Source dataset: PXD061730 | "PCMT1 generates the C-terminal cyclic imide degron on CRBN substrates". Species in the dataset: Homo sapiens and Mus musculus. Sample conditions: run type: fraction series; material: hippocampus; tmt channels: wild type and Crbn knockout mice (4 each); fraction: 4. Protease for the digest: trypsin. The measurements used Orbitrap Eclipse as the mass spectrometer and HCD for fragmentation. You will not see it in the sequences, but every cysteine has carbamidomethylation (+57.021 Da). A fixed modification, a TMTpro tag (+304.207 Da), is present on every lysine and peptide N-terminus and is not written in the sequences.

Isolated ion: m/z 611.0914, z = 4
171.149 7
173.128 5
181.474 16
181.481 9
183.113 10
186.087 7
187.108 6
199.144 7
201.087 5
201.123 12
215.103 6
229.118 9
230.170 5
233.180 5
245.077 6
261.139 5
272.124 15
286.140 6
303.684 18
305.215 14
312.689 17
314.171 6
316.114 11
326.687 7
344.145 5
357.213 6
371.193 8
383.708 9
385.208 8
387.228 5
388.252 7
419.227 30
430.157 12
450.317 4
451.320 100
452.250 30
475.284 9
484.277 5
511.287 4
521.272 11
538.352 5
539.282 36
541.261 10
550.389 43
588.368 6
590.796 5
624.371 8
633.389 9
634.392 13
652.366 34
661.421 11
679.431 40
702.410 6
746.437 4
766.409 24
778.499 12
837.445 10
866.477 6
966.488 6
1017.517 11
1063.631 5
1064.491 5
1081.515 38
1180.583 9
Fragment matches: internal-VV-CO (171.149); internal-SI-CO (173.128); internal-SI-H2O (183.113); internal-NA (186.087); internal-DV-CO (187.108); internal-VV (199.144); internal-AE (201.087); internal-SI (201.123); internal-DV (215.103); internal-DL (229.118); internal-ED (245.077); internal-VGD (272.124); internal-GDL (286.140); intact tag (305.215); internal-DVV (314.171); internal-AED (316.114); internal-EDV (344.145); internal-VVGD (371.193); internal-VGDL (385.208); internal-NAED (430.157); y_1 (451.320); b_1 (452.250); b_2-CH4SO (475.284); a_2 (511.287); b_2-H2O (521.272); b_2 (539.282); y_2 (550.389); b_3-CH4SO (588.368); a_3 (624.371); b_3 (652.366); y_3-H2O (661.421); y_3 (679.431); b_4-CH4SO (702.410); b_4 (766.409); y_4 (778.499); b_5 (837.445); b_6 (966.488); b_7-CH4SO (1017.517); y_7 (1063.631); b_7-NH3 (1064.491); b_7 (1081.515); b_8 (1180.583)
Possible peptides:
  M[+15.9949]SINAEDVVVGDLVEVK	firm, 99%
Modifications: oxidation on M1 | Precursor error: -0.6 ppm | Bonds covered: 13 of 16 | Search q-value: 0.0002 | Protein match: Sodium/potassium-transporting ATPase subunit alpha-1 (Atp1a1, Q8VDN2) | Residues: 178-194 | Species: Mus musculus | Neutral mass: 2440.336 Da